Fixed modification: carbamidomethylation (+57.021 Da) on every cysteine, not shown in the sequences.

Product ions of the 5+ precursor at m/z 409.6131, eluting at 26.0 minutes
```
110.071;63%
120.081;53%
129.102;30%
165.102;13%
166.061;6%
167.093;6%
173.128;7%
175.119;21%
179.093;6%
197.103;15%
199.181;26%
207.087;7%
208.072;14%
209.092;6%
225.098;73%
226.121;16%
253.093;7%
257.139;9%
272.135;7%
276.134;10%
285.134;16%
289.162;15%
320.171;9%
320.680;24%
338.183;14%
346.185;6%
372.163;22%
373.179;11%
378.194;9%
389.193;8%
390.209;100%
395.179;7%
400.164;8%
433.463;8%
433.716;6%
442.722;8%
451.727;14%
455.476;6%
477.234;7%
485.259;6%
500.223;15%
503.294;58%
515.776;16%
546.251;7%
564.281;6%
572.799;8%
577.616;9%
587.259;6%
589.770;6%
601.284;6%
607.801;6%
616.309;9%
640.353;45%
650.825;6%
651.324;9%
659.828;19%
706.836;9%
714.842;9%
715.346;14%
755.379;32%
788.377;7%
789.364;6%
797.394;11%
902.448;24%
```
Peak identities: 175.119 is y1 +R; 289.162 is y2 +N; 390.209 is y3 +T; 503.294 is y4 +L; 640.353 is y5 +H; 320.680 is y5++; 755.379 is y6 +D; 378.194 is y6++; 902.448 is y7 +F; 451.727 is y7++; 515.776 is y8++ +K; 572.799 is y9++ +N; 616.309 is y10++ +S; 659.828 is y11++ +S; 797.394 is y13++ +FQ; 577.616 is y14+++ +H; 272.135 is y2-NH3; 373.179 is y3-NH3; 442.722 is y7-H2O++; 564.281 is y9-NH3++; 607.801 is y10-NH3++; 650.825 is y11-H2O++; 715.346 is y12-NH3++; 199.181 is a2; 197.103 is int SH-CO; 207.087 is int SH-H2O; 225.098 is int SH; 253.093 is int DH; 257.139 is int HF-CO; 276.134 is int FQ; 285.134 is int HF; 320.171 is int LSH-H2O; 338.183 is int LSH; 400.164 is int FDH; 500.223 is int SHFQ; 110.071 is immonium H; 120.081 is immonium F
Peptide: LLSHFQSSNKFDHLTNR 99%
Mods: none
Elemental formula: C90H138N28O27
Calculated mass: 2043.0286 Da
Precursor error: +0.2 ppm
Neutral mass: 2043.029 Da
Residues the ladder does not order: L1-S3, F5-Q6

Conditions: Conditions of this sample: run type: standard. Fragmented by HCD. Source: synthetic peptides.